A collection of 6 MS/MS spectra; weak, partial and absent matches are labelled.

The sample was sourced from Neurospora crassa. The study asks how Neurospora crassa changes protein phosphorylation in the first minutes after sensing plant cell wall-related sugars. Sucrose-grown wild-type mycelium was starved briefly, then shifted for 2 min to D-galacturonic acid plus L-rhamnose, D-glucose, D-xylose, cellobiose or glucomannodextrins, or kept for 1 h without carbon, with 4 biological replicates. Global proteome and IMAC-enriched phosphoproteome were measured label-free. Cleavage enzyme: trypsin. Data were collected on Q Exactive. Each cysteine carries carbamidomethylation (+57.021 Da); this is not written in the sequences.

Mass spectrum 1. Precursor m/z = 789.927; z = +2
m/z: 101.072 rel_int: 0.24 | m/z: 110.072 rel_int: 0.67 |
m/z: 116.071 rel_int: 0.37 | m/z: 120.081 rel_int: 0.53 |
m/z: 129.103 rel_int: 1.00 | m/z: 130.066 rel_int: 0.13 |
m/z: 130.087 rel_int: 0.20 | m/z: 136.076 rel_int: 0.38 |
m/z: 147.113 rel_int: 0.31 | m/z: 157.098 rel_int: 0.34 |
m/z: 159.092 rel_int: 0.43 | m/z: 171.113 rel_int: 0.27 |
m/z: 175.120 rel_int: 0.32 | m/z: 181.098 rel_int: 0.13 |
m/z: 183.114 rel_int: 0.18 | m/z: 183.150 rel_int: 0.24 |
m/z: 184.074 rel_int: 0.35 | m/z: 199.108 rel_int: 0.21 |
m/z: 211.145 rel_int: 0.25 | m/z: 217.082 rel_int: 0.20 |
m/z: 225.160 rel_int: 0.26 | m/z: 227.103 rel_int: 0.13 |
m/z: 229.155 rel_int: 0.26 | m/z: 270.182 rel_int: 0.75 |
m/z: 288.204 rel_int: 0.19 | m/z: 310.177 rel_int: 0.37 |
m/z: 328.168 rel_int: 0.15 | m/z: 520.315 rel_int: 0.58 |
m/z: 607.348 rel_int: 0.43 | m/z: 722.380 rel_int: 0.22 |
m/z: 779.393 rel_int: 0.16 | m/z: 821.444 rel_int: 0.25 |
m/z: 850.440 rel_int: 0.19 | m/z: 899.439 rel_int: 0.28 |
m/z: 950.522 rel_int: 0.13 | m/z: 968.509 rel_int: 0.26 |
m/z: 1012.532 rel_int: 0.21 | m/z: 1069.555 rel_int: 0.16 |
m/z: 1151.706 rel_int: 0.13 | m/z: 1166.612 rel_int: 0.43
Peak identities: 175.120 = y1 | 288.204 = y2 | 779.393 = y7 | 850.440 = y8 | 217.082 = b2 | 101.072 = imm. Q | 120.081 = imm. F
Assignment: SEIGLQVASFGAELR via the M+2 peak
P(correct): 50%
Could also be: TVYEAKPMVRDLR via the M+1 peak (prob. 5%)

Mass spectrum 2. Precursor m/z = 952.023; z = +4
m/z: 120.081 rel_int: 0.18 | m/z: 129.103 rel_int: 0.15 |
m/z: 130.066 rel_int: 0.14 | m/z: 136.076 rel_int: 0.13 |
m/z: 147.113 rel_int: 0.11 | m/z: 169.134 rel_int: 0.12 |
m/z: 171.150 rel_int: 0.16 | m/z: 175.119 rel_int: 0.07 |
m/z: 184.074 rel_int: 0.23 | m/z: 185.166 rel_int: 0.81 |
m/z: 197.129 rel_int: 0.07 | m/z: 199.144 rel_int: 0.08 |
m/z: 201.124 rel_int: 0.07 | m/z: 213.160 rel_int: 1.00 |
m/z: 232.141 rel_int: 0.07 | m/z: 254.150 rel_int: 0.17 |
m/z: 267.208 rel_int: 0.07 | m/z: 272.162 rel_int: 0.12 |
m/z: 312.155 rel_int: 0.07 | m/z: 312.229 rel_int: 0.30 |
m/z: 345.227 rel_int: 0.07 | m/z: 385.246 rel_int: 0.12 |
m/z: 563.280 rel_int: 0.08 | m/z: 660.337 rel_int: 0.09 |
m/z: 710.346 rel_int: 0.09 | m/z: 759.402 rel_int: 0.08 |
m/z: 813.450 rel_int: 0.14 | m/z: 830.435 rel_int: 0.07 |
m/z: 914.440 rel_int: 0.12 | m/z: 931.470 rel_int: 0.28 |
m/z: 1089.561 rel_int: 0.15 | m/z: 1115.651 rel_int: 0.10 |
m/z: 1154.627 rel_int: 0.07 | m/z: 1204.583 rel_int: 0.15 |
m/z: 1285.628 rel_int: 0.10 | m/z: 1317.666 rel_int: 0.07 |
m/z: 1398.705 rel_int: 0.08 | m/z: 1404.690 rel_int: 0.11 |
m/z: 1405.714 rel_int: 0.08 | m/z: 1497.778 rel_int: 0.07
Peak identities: 147.113 = y1 | 563.280 = y6 | 710.346 = y7 | 914.440 = y9 | 1285.628 = y12 | 1398.705 = y13 | 1497.778 = y14 | 213.160 = b2 | 312.229 = b3 | 129.103 = y1-18 | 185.166 = a2 | 171.150 = internal VV-28 | 199.144 = internal VV | 201.124 = internal LS | 254.150 = internal LSA-18 | 272.162 = internal LSA | 120.081 = imm. F | 136.076 = imm. Y
Assignment: VIVVGGGLSGLSAAHTIYLAGGNVVVLDKQGFFGGNSTK via the M+2 peak
P(correct): 55%

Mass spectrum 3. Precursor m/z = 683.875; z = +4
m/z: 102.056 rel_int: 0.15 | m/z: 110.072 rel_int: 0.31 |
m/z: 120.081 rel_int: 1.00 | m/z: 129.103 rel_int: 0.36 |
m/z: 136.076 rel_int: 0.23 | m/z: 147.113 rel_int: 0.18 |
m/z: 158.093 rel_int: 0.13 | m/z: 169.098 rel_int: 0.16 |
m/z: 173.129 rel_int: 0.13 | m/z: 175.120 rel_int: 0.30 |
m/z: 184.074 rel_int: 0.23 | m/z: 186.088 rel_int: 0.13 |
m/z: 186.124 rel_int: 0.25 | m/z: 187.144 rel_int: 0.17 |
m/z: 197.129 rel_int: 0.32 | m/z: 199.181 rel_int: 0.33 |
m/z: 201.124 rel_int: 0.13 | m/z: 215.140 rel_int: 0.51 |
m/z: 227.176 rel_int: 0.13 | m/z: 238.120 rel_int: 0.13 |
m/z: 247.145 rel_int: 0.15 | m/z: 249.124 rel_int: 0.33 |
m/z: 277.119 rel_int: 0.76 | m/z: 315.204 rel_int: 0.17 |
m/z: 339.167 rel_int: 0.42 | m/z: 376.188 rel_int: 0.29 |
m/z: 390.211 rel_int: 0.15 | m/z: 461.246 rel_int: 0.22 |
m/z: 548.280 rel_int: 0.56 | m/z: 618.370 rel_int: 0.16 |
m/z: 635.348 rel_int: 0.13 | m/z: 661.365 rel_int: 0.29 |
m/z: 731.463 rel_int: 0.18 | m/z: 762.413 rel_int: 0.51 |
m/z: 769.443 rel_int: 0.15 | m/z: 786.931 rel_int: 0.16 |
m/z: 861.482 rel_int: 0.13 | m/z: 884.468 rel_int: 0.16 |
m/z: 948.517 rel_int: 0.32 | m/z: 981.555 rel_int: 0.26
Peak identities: 147.113 = y1 | 769.443 = y7 | 884.468 = y8 | 981.555 = y18^2+ | 129.103 = y1-18 | 339.167 = b3-18 | 102.056 = a1 | 215.140 = a2 | 618.370 = internal PGRPPI | 110.072 = imm. H | 120.081 = imm. F
Assignment: ELNAENVPGRPPILFSLDGLAHIMK via the M+1 peak
P(correct): 55%

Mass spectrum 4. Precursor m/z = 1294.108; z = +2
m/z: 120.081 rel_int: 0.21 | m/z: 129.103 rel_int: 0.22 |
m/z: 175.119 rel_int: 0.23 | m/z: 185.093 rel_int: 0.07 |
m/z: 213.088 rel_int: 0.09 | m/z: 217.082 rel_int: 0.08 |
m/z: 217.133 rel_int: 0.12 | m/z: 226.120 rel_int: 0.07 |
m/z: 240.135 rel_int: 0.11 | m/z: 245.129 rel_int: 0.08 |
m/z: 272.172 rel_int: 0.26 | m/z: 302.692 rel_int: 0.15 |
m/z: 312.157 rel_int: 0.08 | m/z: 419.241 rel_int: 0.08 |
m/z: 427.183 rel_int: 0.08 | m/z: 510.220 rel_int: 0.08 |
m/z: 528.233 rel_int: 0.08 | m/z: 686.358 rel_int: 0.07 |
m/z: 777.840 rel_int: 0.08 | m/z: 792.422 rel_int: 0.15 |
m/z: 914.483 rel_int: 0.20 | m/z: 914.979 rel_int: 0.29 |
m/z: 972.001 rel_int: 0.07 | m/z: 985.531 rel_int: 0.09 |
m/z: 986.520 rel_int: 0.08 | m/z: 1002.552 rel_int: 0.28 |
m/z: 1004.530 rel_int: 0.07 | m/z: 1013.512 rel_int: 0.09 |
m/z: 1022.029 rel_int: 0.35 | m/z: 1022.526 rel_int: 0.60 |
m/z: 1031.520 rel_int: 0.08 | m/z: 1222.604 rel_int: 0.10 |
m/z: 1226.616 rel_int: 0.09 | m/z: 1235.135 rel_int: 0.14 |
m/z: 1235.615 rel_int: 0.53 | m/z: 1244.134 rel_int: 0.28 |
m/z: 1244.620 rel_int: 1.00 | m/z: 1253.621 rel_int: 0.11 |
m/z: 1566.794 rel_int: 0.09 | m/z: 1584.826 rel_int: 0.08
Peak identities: 175.119 = y1 | 272.172 = y2 | 419.241 = y3 | 1002.552 = y9 | 985.531 = y9-17 | 792.422 = y16-98^2+ | 914.483 = y18-98^2+ | 1022.029 = y20-98^2+ | 213.088 = b2-18 | 312.157 = b3-18 | 427.183 = b4-18 | 528.233 = b5-18 | 1244.134 = prec-98^2+ | 120.081 = imm. F | 914.979 = y18-98^2+ 13C | 1022.526 = y20-98^2+ 13C
Assignment: ETVDTNPFPSSAVAS(ph)PTTAGRFPR via the M+2 peak
P(correct): 70%
Could also be: ETVDTNPFPS(ph)SAVASPTTAGRFPR via the M+2 peak (prob. 10%); ETVDTNPFPSS(ph)AVASPTTAGRFPR via the M+2 peak (prob. 5%)
From protein: GYF domain-containing protein (NCU09657, Q7S266)
Residues: 251-274
Organism: Neurospora crassa

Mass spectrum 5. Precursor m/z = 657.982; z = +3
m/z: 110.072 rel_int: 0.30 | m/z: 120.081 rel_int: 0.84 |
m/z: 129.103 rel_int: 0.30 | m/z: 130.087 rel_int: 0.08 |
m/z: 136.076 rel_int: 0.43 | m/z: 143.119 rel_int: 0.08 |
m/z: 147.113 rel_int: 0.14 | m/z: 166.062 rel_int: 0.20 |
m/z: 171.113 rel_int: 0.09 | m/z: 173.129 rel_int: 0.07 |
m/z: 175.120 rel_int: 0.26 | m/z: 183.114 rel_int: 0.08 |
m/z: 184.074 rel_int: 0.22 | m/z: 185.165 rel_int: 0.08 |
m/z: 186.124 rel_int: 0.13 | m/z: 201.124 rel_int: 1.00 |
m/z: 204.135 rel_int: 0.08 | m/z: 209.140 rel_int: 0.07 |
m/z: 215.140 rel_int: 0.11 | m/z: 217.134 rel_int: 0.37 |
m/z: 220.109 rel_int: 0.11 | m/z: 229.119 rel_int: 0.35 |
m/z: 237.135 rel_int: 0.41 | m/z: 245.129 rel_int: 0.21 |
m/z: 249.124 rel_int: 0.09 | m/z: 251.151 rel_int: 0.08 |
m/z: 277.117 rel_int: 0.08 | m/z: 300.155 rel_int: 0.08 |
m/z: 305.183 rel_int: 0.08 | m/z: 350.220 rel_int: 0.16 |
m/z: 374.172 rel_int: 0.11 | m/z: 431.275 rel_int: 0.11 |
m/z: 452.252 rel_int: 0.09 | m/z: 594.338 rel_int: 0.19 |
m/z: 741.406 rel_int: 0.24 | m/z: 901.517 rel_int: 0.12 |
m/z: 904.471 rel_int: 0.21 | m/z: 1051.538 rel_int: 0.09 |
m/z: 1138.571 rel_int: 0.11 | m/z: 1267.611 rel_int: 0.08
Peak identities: 175.120 = y1 | 431.275 = y3 | 594.338 = y4 | 741.406 = y5 | 904.471 = y6 | 1051.538 = y7 | 1138.571 = y8 | 1267.611 = y9 | 229.119 = b2 | 201.124 = a2 | 215.140 = internal LT | 217.134 = internal PF-28 | 245.129 = internal PF | 249.124 = internal FE-28 | 277.117 = internal FE | 374.172 = internal PFE | 120.081 = imm. F | 136.076 = imm. Y
Assignment: DLTPFEESFYFYQKR via the M+2 peak
P(correct): 99%
Modified residues: none
Formula: C94H128N20O27
Intensity explained: 61%
From protein: Large ribosomal subunit protein mL46 (mrpl17, Q7S1Z3)
Residues: 103-117
Organism: Neurospora crassa
Order not shown by the fragments: D1-L2, T3-E6, Q13-K14

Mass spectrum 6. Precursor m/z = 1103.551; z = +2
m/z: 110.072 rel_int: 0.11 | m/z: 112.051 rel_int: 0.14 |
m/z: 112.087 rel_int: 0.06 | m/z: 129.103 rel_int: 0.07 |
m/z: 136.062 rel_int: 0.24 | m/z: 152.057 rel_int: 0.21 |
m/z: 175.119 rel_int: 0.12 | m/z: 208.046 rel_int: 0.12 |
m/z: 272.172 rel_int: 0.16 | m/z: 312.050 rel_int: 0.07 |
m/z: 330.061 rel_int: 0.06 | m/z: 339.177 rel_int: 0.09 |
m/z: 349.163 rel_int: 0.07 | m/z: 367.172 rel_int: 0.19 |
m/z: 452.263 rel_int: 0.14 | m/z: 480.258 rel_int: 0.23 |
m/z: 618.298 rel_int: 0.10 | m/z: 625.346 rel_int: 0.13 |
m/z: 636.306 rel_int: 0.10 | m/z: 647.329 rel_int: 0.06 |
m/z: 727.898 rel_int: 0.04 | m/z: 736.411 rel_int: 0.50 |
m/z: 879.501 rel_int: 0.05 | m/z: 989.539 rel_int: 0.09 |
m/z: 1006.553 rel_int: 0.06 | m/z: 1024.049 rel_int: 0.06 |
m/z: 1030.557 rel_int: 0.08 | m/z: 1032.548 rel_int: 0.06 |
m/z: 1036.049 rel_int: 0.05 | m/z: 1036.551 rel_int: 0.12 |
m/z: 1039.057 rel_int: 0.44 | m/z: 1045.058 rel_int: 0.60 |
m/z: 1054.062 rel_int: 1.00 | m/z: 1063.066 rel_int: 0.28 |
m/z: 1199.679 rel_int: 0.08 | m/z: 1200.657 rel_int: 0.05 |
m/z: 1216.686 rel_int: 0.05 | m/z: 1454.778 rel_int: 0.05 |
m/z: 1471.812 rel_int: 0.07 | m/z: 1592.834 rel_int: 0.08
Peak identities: 175.119 = y1 | 272.172 = y2 | 625.346 = y5 | 1006.553 = y8 | 1216.686 = y10 | 1471.812 = y13 | 736.411 = y13^2+ | 367.172 = b4 | 480.258 = b5 | 1454.778 = y13-17 | 727.898 = y13-17^2+ | 349.163 = b4-18 | 636.306 = b7-98 | 339.177 = a4 | 452.263 = a5 | 1054.062 = prec-98^2+ | 110.072 = imm. H | 112.087 = imm. R-17
Assignment: AASHLSS(ph)PSAPLPQRPQQPR via the M+1 peak
P(correct): 85%
Modified residues: phosphorylation on S7
Formula: C91H150N31O31P
Intensity explained: 51%
From protein: Bromodomain protein-3 (bdp-3, V5IPQ4)
Residues: 570-589
Organism: Neurospora crassa
Order not shown by the fragments: A1-H4, S6-S7, P8-A10, P11-L12, P13-R15, P16-Q18